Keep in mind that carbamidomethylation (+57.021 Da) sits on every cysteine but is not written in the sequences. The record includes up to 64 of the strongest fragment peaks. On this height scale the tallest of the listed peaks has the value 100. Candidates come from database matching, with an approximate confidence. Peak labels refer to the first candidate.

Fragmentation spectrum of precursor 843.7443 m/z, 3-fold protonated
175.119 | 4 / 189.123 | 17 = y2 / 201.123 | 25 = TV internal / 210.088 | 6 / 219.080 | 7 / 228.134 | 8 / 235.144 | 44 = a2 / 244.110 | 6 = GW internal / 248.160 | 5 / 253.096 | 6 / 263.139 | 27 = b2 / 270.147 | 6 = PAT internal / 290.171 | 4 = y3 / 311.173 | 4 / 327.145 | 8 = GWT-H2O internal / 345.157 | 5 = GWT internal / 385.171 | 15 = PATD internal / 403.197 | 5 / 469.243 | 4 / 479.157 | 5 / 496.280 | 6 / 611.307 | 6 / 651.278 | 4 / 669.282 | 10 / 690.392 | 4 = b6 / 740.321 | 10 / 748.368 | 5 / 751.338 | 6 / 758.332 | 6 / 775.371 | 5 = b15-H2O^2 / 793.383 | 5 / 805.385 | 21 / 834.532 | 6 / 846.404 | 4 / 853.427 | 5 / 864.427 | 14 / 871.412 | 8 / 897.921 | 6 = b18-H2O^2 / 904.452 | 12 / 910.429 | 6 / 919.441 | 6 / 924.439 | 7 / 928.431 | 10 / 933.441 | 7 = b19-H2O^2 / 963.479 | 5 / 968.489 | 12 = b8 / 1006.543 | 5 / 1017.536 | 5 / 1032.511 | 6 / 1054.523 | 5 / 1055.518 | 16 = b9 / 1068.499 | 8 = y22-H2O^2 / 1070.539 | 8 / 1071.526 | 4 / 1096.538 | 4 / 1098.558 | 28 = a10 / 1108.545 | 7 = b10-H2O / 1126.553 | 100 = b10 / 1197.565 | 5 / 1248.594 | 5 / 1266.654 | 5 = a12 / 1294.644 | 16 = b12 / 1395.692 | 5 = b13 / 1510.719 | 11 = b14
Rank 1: YVLTGRYDSAPATDGSGTALGWTVA
Conf.: very likely, 90%
Competing matches: none close
Modified residues: none | Formula: C112H169N29O38 | Theoretical neutral mass: 2528.2183 Da | Precursor mass error: -2.9 ppm | Intensity explained: 60% | Order not fixed by the main ion series: Y1-V2, L3-R6, Y7-D8, P11-A12, G15-W22, V24-A25

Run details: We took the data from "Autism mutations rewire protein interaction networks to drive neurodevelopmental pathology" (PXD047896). In terms of species, the sample is from Homo sapiens. Sample details: method: Orbitrap Fusion Lumos, label-free. Proteins were digested with trypsin. Fragmentation method: HCD.